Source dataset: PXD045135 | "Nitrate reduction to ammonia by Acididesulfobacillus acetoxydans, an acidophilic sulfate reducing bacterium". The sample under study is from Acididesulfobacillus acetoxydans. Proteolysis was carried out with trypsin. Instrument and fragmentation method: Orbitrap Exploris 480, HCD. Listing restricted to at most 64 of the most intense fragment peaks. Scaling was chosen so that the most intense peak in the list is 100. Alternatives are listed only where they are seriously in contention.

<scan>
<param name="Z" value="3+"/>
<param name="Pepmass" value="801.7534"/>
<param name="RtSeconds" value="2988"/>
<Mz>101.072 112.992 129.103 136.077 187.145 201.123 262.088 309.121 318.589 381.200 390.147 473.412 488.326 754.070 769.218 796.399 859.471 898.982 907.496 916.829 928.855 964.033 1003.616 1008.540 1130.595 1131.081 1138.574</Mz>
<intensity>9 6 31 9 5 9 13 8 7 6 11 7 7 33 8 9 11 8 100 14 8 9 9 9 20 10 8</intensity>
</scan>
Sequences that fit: {"M[Oxidation]NQSLPPLEQLEEKFDSLLR": "90%"}
Modifications: oxidation on M1
Formula: C105H171N27O35S
Calculated mass: 2402.2152 Da
Error: +9.6 ppm
Explained intensity: 41%
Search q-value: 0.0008
Species: Acididesulfobacillus acetoxydans
Precursor neutral mass: 2402.238 Da
Matched peaks: 488.326 [y4] | 907.496 [y15++] | 964.033 [y16++] | 262.088 [b2] | 390.147 [b3] | 898.982 [y15-NH3++] | 101.072 [imm. Q]